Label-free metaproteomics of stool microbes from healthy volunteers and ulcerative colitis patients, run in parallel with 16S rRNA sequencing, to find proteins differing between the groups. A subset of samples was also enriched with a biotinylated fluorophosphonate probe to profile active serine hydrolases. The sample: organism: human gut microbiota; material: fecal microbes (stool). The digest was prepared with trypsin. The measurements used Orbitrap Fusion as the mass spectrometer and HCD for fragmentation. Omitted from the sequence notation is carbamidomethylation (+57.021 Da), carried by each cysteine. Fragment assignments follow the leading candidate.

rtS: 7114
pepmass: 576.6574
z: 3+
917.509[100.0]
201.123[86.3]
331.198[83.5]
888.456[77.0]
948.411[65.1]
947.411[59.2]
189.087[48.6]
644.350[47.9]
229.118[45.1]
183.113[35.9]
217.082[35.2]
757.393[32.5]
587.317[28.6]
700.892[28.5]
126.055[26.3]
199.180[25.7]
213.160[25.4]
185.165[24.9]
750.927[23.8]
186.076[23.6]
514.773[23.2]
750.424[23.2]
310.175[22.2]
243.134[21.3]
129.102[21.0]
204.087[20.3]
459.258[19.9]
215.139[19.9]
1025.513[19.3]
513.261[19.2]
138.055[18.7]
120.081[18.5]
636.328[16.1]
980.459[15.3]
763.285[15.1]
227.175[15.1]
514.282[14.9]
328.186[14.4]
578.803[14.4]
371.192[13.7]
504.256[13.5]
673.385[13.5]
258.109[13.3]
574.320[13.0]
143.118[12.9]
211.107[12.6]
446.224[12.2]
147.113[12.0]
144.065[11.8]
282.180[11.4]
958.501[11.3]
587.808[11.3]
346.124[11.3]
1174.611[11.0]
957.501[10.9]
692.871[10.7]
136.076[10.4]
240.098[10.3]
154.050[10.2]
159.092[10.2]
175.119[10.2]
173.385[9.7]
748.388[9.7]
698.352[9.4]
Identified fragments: 147.113: y1+ +K; 331.198: y3+ +PS; 446.224: y4+ +D; 574.320: y5+ +K; 673.385: y6+ +V; 917.509: y8+ +PF; 459.258: y8++; 1174.611: y10+ +EQ; 587.808: y10++; 644.350: y11++ +L; 700.892: y12++ +L; 750.424: y13++ +V; 229.118: b2+ +EV; 328.186: b3+ +V; 129.102: y1-H2O+; 514.282: y9-H2O++; 514.773: y9-NH3++; 578.803: y10-H2O++; 211.107: b2-H2O+; 310.175: b3-H2O+; 201.123: a2+; 185.165: VL-CO internal; 199.180: LL-CO internal; 213.160: VL internal; 215.139: LE-CO internal; 227.175: LL internal; 240.098: EQ-H2O internal; 243.134: LE internal; 258.109: EQ internal; 371.192: LEQ internal; 587.317: PFVKD internal; 120.081: imm. F; 750.927: y13++ isotope
Candidate sequences:
#1 EVVLLEQPFVKDPSK	99%
Calculated monoisotopic mass: 1726.9505 Da
Matched intensity: 56%
Backbone bonds with an ion: 10 of 14
Precursor neutral mass: 1726.950 Da
Residues the ladder does not order: E1-V2, E6-Q7, P8-F9, P13-S14